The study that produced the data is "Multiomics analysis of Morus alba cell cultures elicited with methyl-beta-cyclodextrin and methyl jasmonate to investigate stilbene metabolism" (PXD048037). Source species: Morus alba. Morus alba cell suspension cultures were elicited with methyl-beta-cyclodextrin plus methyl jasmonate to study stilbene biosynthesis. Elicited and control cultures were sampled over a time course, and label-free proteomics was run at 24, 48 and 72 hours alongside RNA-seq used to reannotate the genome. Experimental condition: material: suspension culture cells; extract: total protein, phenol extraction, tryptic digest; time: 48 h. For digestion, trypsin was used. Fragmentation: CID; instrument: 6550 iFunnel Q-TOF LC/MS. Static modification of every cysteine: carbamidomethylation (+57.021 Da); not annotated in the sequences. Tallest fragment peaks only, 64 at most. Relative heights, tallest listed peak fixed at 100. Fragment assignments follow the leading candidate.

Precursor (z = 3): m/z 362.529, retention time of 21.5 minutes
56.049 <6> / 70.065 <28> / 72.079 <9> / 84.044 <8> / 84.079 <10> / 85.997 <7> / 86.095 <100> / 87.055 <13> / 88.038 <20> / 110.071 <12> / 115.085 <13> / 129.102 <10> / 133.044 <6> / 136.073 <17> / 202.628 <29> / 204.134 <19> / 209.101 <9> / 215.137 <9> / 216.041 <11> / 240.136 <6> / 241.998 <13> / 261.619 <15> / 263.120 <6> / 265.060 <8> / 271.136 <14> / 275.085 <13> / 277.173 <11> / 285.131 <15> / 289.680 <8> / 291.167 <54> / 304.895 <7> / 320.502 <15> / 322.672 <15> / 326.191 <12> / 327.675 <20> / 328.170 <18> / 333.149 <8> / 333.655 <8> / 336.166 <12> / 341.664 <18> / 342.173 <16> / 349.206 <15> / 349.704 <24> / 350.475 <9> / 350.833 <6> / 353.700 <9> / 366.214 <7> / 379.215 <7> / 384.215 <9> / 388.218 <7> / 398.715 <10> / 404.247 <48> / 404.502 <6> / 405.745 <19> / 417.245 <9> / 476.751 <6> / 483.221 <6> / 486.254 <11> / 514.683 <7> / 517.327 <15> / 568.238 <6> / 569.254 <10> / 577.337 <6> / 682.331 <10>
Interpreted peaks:
mz,ion
204.134,y2
291.167,y3
404.247,y4
202.628,y4++
517.327,y5
569.254,b5
285.131,b5++
682.331,b6
341.664,b6++
129.102,y1-H2O
333.149,b6-NH3++
70.065,P immonium
84.079,K-NH3 immonium
86.095,L/I immonium
87.055,N immonium
110.071,H immonium
136.073,Y immonium
Proposed peptide: YHNGPLLSGK (confidence 80%) or another sequence or form (confidence 20%)